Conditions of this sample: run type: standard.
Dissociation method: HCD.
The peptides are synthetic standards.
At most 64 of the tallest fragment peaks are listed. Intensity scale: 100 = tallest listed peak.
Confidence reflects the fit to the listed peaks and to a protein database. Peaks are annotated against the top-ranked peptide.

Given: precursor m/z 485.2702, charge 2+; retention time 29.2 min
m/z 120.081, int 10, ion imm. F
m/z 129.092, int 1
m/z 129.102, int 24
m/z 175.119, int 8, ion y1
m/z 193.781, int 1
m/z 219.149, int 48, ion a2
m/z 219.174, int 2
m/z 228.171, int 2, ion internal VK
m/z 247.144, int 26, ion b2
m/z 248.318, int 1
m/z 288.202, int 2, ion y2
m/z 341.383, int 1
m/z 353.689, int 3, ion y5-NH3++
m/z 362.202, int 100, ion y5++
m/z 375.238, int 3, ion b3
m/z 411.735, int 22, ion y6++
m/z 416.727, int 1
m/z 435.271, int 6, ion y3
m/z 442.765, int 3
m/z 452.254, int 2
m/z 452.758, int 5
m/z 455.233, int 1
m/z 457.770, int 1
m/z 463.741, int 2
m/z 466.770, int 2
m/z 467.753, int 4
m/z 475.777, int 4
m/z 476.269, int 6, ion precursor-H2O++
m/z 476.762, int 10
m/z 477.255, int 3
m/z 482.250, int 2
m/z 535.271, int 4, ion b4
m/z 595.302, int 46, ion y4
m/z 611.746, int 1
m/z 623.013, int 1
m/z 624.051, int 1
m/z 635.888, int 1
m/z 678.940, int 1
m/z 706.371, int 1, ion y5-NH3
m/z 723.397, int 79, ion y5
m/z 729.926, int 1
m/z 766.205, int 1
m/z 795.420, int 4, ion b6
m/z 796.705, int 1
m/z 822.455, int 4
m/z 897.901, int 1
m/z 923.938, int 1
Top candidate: FVKC[+57.0215]FLR
Match confidence: near certain, 99%
PTMs: carbamidomethylation on C4; Elemental formula: C46H72N12O9S; Calculated mass: 968.5266 Da; Intensity explained: 81%; Backbone bonds with an ion: 6 of 6; Observed mass: 968.526 Da; Order not fixed by the main ion series: none